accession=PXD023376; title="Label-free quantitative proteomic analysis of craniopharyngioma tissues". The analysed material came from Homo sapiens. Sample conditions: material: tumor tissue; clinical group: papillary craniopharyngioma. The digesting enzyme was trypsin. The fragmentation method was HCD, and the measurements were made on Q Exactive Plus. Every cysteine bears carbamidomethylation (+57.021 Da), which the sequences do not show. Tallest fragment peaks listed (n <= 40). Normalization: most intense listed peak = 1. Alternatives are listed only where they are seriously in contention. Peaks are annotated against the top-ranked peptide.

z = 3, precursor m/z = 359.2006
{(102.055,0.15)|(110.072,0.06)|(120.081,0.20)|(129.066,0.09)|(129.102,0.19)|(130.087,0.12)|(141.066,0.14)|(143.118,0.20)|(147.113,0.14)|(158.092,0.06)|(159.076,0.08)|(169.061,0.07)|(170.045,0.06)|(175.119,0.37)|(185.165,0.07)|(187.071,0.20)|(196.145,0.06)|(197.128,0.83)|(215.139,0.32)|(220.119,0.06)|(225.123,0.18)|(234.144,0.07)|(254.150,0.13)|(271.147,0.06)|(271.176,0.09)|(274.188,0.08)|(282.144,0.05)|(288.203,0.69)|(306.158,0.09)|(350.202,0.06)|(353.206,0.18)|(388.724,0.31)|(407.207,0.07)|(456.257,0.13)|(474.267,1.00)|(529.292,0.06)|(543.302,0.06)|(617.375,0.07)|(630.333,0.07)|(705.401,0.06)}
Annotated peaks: 102.055 -> a1, 120.081 -> imm(F), 129.102 -> y1-18, 130.087 -> y1-17, 147.113 -> y1, 159.076 -> a2, 169.061 -> b2-18, 187.071 -> b2, 234.144 -> y2, 282.144 -> b3-18, 353.206 -> y6(2+), 388.724 -> y7(2+), 705.401 -> y6
Top candidate: EGIAFRPASK
How sure: very high
Next best: none close
Mods: none; Formula: C48H78N14O14; Calculated monoisotopic mass: 1074.5822 Da; Share of listed intensity explained: 26%; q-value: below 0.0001; Protein match: Desmoglein-3 (DSG3, P32926); Protein positions: 379-388; Neutral mass: 1074.580 Da; Order not fixed by the main ion series: E1-G2, F5-A8